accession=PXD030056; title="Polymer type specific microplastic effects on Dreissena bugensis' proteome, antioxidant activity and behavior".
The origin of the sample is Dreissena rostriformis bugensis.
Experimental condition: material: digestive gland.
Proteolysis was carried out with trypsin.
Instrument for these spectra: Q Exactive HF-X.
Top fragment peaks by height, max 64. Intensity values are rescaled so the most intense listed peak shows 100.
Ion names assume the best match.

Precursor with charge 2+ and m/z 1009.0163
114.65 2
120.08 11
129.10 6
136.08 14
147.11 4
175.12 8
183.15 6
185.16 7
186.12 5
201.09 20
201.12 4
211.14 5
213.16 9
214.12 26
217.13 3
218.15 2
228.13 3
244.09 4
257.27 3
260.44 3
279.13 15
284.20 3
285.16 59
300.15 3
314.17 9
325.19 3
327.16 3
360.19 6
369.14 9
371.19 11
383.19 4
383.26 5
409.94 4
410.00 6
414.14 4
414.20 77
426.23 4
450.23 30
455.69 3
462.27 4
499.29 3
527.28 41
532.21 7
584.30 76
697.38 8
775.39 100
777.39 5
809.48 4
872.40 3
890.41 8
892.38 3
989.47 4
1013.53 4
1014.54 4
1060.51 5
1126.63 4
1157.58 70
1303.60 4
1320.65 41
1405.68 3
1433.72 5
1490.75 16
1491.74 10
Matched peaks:
* 175.12 = y1
* 450.23 = y4
* 775.39 = y7
* 890.41 = y8
* 1157.58 = y11
* 1320.65 = y12
* 1433.72 = y13
* 1490.75 = y14
* 214.12 = b2
* 285.16 = b3
* 414.20 = b4
* 527.28 = b5
* 584.30 = b6
* 697.38 = b7
* 186.12 = a2
* 499.29 = a5
* 183.15 = internal PL-CO
* 201.09 = internal AE
* 211.14 = internal PL
* 284.20 = internal LGI
* 300.15 = internal ELG
* 314.17 = internal IAE
* 371.19 = internal AELG
* 383.19 = internal PAVD
* 136.08 = immonium Y
Interpretation: [+43.0058]-GIAELGIYPAVDPLDSTSR
Reliability: 90%
Precursor error: +0.8 ppm
Matched intensity: 78%
Bond coverage: 11 of 18
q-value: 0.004